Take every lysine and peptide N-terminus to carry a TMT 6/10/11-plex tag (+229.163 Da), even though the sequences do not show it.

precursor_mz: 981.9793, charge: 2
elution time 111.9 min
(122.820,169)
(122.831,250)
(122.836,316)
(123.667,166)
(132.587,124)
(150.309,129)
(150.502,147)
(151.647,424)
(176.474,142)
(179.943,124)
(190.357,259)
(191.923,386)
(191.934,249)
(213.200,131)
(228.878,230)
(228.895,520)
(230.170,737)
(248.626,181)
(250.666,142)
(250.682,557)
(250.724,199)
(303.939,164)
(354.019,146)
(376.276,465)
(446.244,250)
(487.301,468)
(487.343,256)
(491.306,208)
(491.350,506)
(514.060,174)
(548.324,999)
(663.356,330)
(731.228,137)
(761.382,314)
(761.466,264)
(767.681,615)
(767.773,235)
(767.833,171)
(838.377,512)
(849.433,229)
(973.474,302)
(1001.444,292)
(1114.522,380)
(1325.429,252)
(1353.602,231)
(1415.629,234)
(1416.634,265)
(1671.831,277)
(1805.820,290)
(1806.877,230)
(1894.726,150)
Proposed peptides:
1) TDNYDYIWN(+0.98)GDK (confidence 99%)
Mods: deamidation on N9 | Formula: C83[13C]8H129N17[15N]2O29 | Precursor error: +1.4 ppm | Explained intensity: 35% | Cleavages seen: 8 of 11 | Residues the ladder does not order: T1-D2, N3-D5
Fragment annotation: y3 = 548.324 | whole tag = 230.170 | b5 = 838.377 | y1 = 376.276 | b7 = 1114.522 | y4 = 663.356 | prec-NH3++ = 973.474 | b6 = 1001.444 | b9 isotope = 1416.634 | b2 = 446.244 | b9 = 1415.629 | y5 = 849.433 | y2 = 491.306

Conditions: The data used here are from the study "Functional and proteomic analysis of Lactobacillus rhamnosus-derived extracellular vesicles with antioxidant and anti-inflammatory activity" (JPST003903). Sample organism: Lacticaseibacillus rhamnosus. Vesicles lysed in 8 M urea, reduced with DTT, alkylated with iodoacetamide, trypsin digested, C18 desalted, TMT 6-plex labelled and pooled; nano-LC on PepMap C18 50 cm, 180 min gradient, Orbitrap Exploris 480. Conditions of this sample: strain: BS-Pro-8 (KCTC 15876BP); material: bacterial vesicles (extracellular vesicles and cell-derived vesicles, pooled); method: TMT 6-plex, nano-LC C18, Orbitrap Exploris 480; tmt channels: extracellular vesicles and cell-derived vesicles. Proteins were subjected to digestion with trypsin. Which fragmentation method? HCD.